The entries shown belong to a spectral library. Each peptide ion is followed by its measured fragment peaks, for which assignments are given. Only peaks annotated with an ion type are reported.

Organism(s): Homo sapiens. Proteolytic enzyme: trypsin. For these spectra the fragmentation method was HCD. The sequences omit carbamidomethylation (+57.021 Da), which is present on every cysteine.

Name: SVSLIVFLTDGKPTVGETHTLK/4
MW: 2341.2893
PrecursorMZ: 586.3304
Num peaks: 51
110.071 3 H immonium
120.080 22 F immonium
129.102 27 y1-H2O+
147.113 3 y1+
159.113 100 a2+
173.128 26 internal SL-CO
185.165 16 internal IV-CO
186.123 21 internal GK
187.107 21 b2+
187.144 3 internal LT-CO
199.180 8 internal LI-CO
201.123 35 internal SL
213.160 8 internal IV
215.138 3 internal LT
219.149 9 internal VF-CO
227.175 4 internal LI
233.164 11 internal FL-CO
247.144 11 internal VF
256.129 11 b3-H2O+
261.160 6 internal FL
274.139 8 b3+
301.150 6 internal DGK
314.207 21 internal SLI
360.228 4 internal IVF
361.245 5 y3+
369.212 8 b4-H2O+
387.224 3 b4+
402.198 5 internal TDGK
413.277 3 internal VSLI
482.298 3 b5-H2O+
498.304 4 y4+
500.308 4 b5+
541.795 8 y10++
599.355 5 y5+
634.356 4 y12++
691.872 3 y13++
733.389 4 y14-H2O++
742.389 14 y14++
785.412 10 y7+
798.932 10 y15++
863.968 3 b17-NH3++
884.493 4 y8+
912.998 4 y17-H2O++
922.000 7 y17++
922.501 10 y17++ 13C
923.015 6 b18++
978.547 3 y18++
985.542 3 y9+
1064.577 8 y10-H2O+
1082.582 65 y10+
1382.739 4 y13+
Estimated probability: 0.99

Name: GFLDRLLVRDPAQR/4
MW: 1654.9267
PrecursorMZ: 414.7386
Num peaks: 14
120.081 26 F immonium
175.119 2 y1+
177.102 25 a2+
205.097 4 b2+
385.220 1 internal LDR
408.583 9 y10+++
421.236 2 y7++
446.925 21 y11+++
471.267 11 y4+
477.779 2 y8++
484.619 100 y12+++
533.643 3 y13+++
534.319 3 y9++
661.370 2 y11-NH3++
Estimated probability: 0.99

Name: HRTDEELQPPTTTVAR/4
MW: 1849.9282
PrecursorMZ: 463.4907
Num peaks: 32
110.072 12 H immonium
175.119 22 y1+
246.156 18 y2+
255.624 25 b4++
296.161 10 internal PPT
320.146 11 b5++
345.224 27 y3+
373.213 10 y7++
384.667 82 b6++
412.734 37 y8-H2O++
421.740 47 y8++
432.206 18 b7-H2O++
441.210 87 b7++
446.272 49 y4+
458.988 20 p-H2O++++
459.240 18 p-H2O++++ 13C
496.233 9 b8-H2O++
496.727 17 b8-NH3++
505.239 100 b8++
510.243 12 b4+
547.321 48 y5+
553.766 11 b9++
630.356 8 y6-H2O+
639.284 10 b5+
648.367 30 y6+
727.410 48 y7-H2O+
745.420 45 y7+
768.326 74 b6+
824.466 11 y8-H2O+
853.415 11 a7+
881.412 47 b7+
1009.465 21 b8+
Estimated probability: 0.99

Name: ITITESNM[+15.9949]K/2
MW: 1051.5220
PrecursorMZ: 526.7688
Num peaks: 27
102.056 4 E immonium
129.102 24 y1-H2O+
130.087 8 y1-NH3+
147.113 6 y1+
187.144 96 a2+
197.129 31 b2-H2O+
215.139 83 b2+
294.149 10 y2+
310.212 19 b3-H2O+
316.186 5 internal TIT
408.193 8 y3+
410.697 7 y7-H2O++
419.703 8 y7++
431.224 10 y4-CH4SO+
461.220 6 y8-H2O++
495.222 29 y4+
560.267 10 y5-CH4SO+
606.256 5 y5-H2O+
624.266 33 y5+
661.315 41 y6-CH4SO+
707.303 5 y6-H2O+
725.313 100 y6+
774.400 40 y7-CH4SO+
820.388 3 y7-H2O+
838.398 79 y7+
921.444 4 y8-H2O+
939.447 36 y8+
Estimated probability: 0.99

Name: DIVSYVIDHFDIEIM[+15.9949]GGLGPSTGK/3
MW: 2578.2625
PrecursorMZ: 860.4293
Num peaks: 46
110.071 4 H immonium
120.081 5 F immonium
129.102 5 y1-H2O+
130.086 3 y1-NH3+
136.076 7 Y immonium
147.113 4 y1+
187.108 6 y2-NH3+
201.124 100 a2+
204.135 12 y2+
205.064 5 internal M[+15.9949]G
223.108 3 internal SY-CO
229.119 52 b2+
251.103 8 internal SY
253.093 5 internal DH
262.086 3 internal M[+15.9949]GG
305.182 13 y3+
328.187 14 b3+
332.160 5 internal VSY-H2O
350.172 11 internal VSY
366.178 4 internal IDH
397.208 10 b4-H2O+
400.163 4 internal DHF
415.219 6 b4+
471.256 3 y5-H2O+
489.267 20 y5+
513.245 5 internal IDHF
515.189 4 internal DHFD
528.279 3 y6-H2O+
546.288 31 y6+
560.271 5 b5-H2O+
578.283 3 b5+
659.376 5 y7+
716.392 7 y8+
773.416 32 y9+
856.453 13 y10-CH4SO+
920.452 17 y10+
969.539 6 y11-CH4SO+
1033.533 4 y11+
1034.543 5 y11+ 13C
1042.530 3 b9+
1162.580 6 y12+
1189.594 6 b10+
1304.615 15 b11+
1390.680 5 y14+
1417.698 6 b12+
1546.739 12 b13+
Estimated probability: 0.99